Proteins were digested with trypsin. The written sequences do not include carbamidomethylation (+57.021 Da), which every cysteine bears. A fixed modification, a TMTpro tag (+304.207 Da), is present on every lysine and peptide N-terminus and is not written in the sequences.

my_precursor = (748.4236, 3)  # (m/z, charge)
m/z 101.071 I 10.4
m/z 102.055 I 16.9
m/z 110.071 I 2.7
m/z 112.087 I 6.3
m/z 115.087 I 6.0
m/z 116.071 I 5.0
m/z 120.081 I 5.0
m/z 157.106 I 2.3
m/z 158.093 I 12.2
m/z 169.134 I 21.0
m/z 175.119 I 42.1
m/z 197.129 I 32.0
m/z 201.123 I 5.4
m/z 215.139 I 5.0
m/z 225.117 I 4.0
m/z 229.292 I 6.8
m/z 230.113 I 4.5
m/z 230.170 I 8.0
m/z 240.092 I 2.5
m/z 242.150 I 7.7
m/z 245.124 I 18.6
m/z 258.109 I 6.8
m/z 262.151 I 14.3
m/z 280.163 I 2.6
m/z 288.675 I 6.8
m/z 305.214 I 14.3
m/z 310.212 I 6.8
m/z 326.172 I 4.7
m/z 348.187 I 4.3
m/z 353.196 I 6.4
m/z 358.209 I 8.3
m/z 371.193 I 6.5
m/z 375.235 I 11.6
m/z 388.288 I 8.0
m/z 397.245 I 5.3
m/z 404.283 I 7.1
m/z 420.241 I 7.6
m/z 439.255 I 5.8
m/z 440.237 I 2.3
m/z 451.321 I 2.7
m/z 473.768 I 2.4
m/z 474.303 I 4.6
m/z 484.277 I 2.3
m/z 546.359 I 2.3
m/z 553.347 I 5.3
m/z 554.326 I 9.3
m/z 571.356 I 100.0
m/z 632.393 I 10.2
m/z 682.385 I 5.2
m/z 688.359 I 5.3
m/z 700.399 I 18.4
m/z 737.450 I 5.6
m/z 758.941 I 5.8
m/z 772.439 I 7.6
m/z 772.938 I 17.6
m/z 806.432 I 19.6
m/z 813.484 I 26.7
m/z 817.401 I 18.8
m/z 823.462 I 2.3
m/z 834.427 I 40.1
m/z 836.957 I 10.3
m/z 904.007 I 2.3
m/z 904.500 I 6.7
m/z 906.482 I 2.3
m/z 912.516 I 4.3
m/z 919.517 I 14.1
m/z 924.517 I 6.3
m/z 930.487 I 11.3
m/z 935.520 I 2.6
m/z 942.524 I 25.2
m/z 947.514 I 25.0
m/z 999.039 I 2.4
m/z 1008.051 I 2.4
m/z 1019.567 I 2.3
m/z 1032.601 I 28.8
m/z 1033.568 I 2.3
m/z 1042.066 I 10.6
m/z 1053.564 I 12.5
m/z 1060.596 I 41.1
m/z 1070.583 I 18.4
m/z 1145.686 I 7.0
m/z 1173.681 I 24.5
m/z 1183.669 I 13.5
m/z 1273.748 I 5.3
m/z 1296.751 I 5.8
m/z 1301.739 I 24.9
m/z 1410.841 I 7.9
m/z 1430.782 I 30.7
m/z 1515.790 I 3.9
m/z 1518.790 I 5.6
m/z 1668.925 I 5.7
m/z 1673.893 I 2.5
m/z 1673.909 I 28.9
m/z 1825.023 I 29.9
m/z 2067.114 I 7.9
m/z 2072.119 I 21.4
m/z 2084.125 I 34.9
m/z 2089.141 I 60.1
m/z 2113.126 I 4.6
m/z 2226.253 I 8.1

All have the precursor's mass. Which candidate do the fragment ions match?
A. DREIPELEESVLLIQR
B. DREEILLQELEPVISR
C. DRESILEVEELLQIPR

B
Tally of matched b and y ions: 5 for A, 23 for B and 5 for C.

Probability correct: 99%
Identified fragments:
| m/z | ion |
|---|---|
| 101.07 | Q immonium |
| 102.06 | E immonium |
| 112.09 | R-NH3 immonium |
| 158.09 | y1-NH3 |
| 169.13 | int(PV-CO) |
| 175.12 | y1 |
| 197.13 | int(PV) |
| 201.12 | int(IS) |
| 230.11 | int(QE-CO) |
| 242.15 | int(LQ) |
| 245.12 | y2-NH3 |
| 258.11 | int(QE) |
| 262.15 | y2 |
| 280.16 | b2-NH3(2+) |
| 288.68 | b2(2+) |
| 305.21 | tag ion |
| 310.21 | int(PVI) |
| 326.17 | int(EPV) |
| 353.20 | b3(2+) |
| 358.21 | y3-NH3 |
| 371.19 | int(LQE) |
| 375.24 | y3 |
| 397.25 | int(PVIS) |
| 420.24 | b1 |
| 439.26 | int(LEPV) |
| 474.30 | y4 |
| 484.28 | int(LLQE) |
| 553.35 | y5-H2O |
| 554.33 | y5-NH3 |
| 571.36 | y5 |
| 682.39 | y6-H2O |
| 688.36 | b3-NH3 |
| 700.40 | y6 |
| 772.44 | b10(2+) |
| 806.43 | a4 |
| 813.48 | y7 |
| 817.40 | b4-NH3 |
| 834.43 | b4 |
| 836.96 | b11(2+) |
| 904.01 | y15-NH3(2+) |
| 912.52 | y15(2+) |
| 919.52 | a5 |
| 924.52 | y8-H2O |
| 930.49 | b5-NH3 |
| 942.52 | y8 |
| 947.51 | b5 |
| 1032.60 | a6 |
| 1053.56 | y9-NH3 |
| 1060.60 | b6 |
| 1070.58 | y9 |
| 1145.69 | a7 |
| 1173.68 | b7 |
| 1183.67 | y10 |
| 1273.75 | a8 |
| 1296.75 | y11 |
| 1301.74 | b8 |
| 1430.78 | b9 |